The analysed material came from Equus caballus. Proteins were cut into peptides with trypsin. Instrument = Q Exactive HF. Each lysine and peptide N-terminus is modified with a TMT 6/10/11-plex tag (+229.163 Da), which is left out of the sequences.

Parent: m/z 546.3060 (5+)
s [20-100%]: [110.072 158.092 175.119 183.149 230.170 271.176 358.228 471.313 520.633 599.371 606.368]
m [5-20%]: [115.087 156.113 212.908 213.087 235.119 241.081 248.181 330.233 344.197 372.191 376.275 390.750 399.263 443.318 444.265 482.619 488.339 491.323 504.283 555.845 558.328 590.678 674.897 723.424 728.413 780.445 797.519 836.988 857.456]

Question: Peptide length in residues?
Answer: Peptide length = 21 residues.

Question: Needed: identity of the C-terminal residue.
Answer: Lysine (K).

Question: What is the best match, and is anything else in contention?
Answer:
  QLQEETPLGGPHTEALPPARK (near certain)

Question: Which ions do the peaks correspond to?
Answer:
y1 +K 376.28
y5 797.52
y5++ 399.26
y7++ +AL 491.32
y8++ +E 555.85
y9++ +T 606.37
y10++ +H 674.90
y11++ +P 723.42
y11+++ 482.62
y13++ +GG 780.45
y13+++ 520.63
y14++ +L 836.99
y14+++ 558.33
y15+++ +P 590.68
b1 +Q 358.23
b2 +L 471.31
b3 +Q 599.37
b4 +E 728.41
b5 +E 857.46
y5-NH3++ 390.75
a1 330.23
a2 443.32
internal PH 235.12
imm H 110.07
cleaved tag 230.17

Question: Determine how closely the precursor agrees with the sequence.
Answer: Referenced to the computed m/z of 546.3097, the error is -6.8 ppm.

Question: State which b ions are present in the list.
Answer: b1, b2, b3, b4 and b5.

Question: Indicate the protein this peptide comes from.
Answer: NADH dehydrogenase [ubiquinone] 1 beta subcomplex subunit 9 (NDUFB9, F7CIH7), residues 139 to 159.